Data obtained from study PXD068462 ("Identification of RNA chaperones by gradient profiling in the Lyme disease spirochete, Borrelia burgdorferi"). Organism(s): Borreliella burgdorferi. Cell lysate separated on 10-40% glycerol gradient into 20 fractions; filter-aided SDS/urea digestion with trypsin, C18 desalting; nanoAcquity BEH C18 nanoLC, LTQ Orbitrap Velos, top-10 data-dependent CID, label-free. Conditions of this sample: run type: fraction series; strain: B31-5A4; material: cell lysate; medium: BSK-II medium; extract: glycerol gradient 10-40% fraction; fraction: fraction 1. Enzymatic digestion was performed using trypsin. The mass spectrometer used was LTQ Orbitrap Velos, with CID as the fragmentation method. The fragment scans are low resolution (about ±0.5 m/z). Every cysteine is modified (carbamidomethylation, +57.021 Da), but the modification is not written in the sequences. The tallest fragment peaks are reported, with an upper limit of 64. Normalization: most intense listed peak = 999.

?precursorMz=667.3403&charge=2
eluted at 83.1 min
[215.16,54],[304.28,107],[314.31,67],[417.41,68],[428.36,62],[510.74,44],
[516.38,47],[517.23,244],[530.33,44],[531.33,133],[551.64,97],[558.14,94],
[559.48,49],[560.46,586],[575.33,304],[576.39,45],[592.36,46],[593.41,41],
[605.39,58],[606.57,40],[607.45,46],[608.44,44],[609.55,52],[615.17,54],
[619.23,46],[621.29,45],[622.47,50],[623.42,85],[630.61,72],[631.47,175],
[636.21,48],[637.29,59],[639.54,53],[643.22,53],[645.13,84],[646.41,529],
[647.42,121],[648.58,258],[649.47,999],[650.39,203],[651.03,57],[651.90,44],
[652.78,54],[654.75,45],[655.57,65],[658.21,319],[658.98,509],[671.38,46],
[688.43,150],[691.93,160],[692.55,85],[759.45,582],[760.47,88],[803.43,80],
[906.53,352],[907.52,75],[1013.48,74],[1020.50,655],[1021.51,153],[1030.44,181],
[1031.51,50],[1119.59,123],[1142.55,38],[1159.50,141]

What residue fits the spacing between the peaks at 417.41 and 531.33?
A difference of 113.92 is observed; it matches asparagine (N), residue mass 114.04.

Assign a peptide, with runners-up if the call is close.
DVVNFLDNLER
Reliability: 0.99

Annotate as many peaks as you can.
y2+ 304.28, y3+ 417.41, y4+ 531.33, y5+ 646.41, y6+ 759.45, y7+ 906.53, y8+ 1020.50, y9+ 1119.59, y9++ 560.46, b2+ 215.16, b3+ 314.31, b4+ 428.36, b5+ 575.33, b6+ 688.43, b7+ 803.43, b9+ 1030.44, b10+ 1159.50, b6-NH3+ 671.38, b9-NH3+ 1013.48, b10-NH3+ 1142.55, parent-H2O++ 658.21, b5+ iso1 576.39, y5+ iso1 647.42, y6+ iso1 760.47, y7+ iso1 907.52, y8+ iso1 1021.51, b9+ iso1 1031.51

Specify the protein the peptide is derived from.
Protein GrpE (grpE, P28609), residues 84 to 94.

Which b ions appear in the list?
b2, b3, b4, b5, b6, b7, b9 and b10.

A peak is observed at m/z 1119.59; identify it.
m/z 1119.59 is labelled y9+, which refers to the last 9 residues (VNFLDNLER), charge 1+.